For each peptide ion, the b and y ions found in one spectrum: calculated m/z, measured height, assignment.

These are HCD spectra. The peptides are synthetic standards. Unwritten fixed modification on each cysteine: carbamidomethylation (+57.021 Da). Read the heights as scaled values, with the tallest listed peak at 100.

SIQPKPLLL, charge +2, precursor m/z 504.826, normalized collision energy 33
mz=132.102 | intensity=56 | label=y1; mz=201.123 | intensity=60 | label=b2; mz=245.186 | intensity=33 | label=y2; mz=329.182 | intensity=26 | label=b3; mz=340.739 | intensity=1 | label=y6++; mz=358.270 | intensity=2 | label=y3; mz=426.235 | intensity=1 | label=b4; mz=455.323 | intensity=100 | label=y4;
mz=583.418 | intensity=19 | label=y5; mz=651.382 | intensity=2 | label=b6; mz=680.471 | intensity=88 | label=y6; mz=764.466 | intensity=20 | label=b7; mz=808.529 | intensity=7 | label=y7; mz=877.551 | intensity=7 | label=b8

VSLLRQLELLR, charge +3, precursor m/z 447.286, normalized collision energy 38
mz=175.119 | intensity=33 | label=y1; mz=187.108 | intensity=9 | label=b2; mz=288.203 | intensity=3 | label=y2; mz=401.287 | intensity=15 | label=y3; mz=464.290 | intensity=5 | label=y7++; mz=520.832 | intensity=16 | label=y8++; mz=530.330 | intensity=8 | label=y4; mz=569.377 | intensity=3 | label=b5;
mz=577.374 | intensity=37 | label=y9++; mz=620.890 | intensity=100 | label=y10++; mz=643.414 | intensity=9 | label=y5; mz=771.472 | intensity=16 | label=y6

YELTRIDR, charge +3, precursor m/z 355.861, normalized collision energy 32
mz=175.119 | intensity=57 | label=y1; mz=280.169 | intensity=7 | label=y4++; mz=290.146 | intensity=10 | label=y2; mz=293.113 | intensity=3 | label=b2; mz=330.693 | intensity=20 | label=y5++; mz=387.235 | intensity=86 | label=y6++; mz=403.230 | intensity=23 | label=y3; mz=451.756 | intensity=100 | label=y7++

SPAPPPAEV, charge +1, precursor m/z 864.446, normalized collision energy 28
mz=256.129 | intensity=1 | label=b3; mz=353.182 | intensity=4 | label=b4; mz=415.219 | intensity=4 | label=y4; mz=450.235 | intensity=4 | label=b5; mz=512.271 | intensity=27 | label=y5; mz=609.324 | intensity=100 | label=y6; mz=618.325 | intensity=2 | label=b7; mz=680.361 | intensity=8 | label=y7;
mz=747.367 | intensity=3 | label=b8

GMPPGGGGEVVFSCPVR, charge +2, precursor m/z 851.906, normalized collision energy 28
mz=709.348 | intensity=5 | label=y14++; mz=757.875 | intensity=100 | label=y15++; mz=765.371 | intensity=1 | label=y6; mz=864.440 | intensity=1 | label=y7; mz=1417.689 | intensity=4 | label=y14

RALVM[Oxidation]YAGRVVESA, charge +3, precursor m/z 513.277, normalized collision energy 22
mz=177.087 | intensity=32 | label=y2; mz=294.170 | intensity=23 | label=b5++; mz=306.130 | intensity=4 | label=y3; mz=341.230 | intensity=4 | label=b3; mz=375.702 | intensity=8 | label=b6++; mz=411.221 | intensity=11 | label=b7++; mz=439.731 | intensity=8 | label=b8++; mz=440.298 | intensity=15 | label=b4;
mz=517.782 | intensity=4 | label=b9++; mz=567.316 | intensity=6 | label=b10++; mz=587.333 | intensity=17 | label=b5; mz=616.850 | intensity=34 | label=b11++; mz=681.372 | intensity=100 | label=b12++; mz=717.389 | intensity=21 | label=y7; mz=724.888 | intensity=49 | label=b13++; mz=750.397 | intensity=9 | label=b6;
mz=788.426 | intensity=8 | label=y8; mz=951.489 | intensity=9 | label=y9